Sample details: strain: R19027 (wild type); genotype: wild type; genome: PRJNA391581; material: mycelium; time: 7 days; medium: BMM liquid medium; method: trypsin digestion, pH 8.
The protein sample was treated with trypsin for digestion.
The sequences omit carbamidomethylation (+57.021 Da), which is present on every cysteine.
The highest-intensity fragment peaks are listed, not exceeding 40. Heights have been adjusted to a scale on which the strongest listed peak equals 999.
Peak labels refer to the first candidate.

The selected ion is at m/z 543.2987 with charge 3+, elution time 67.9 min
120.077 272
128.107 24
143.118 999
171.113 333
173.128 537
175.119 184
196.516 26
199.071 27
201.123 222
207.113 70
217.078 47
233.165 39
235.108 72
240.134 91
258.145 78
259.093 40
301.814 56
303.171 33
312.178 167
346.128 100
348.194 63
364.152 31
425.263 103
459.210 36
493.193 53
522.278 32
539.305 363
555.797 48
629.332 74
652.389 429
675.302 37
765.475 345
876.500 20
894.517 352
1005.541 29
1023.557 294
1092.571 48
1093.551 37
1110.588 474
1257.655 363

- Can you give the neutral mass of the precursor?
  The expression (m/z − 1.00728) × 3 evaluates to 1626.874 Da.

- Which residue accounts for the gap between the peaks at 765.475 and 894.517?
  For a gap of 129.042, the match is glutamate (E), with residue mass 129.043.

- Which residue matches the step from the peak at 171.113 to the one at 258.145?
  gap=87.032; residue=serine (S); residue mass=87.032

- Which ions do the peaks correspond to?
  175.119 y1 +R | 312.178 y2 +H | 425.263 y3 +L | 539.305 y4 +N | 652.389 y5 +L | 765.475 y6 +L | 894.517 y7 +E | 1023.557 y8 +E | 1110.588 y9 +S | 555.797 y9^2 | 1257.655 y10 +F | 629.332 y10^2 | 171.113 b2 +AV | 258.145 b3 +S | 522.278 y4-17 | 876.500 y7-18 | 1005.541 y8-18 | 1092.571 y9-18 | 240.134 b3-18 | 143.118 a2 | 173.128 int SI-28 | 201.123 int SI | 207.113 int FS-28 | 235.108 int FS | 259.093 int EE | 348.194 int SIF | 364.152 int FSE | 459.210 int SEEL | 493.193 int FSEE

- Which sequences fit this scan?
  1. AVSIFSEELLNLHR (prob. 0.99)

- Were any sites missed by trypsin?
  No missed cleavages.

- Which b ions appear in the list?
  b2 and b3.

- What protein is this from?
  Uncharacterized protein (SMACR_06570, A0A8S8ZS39), residues 255 to 268.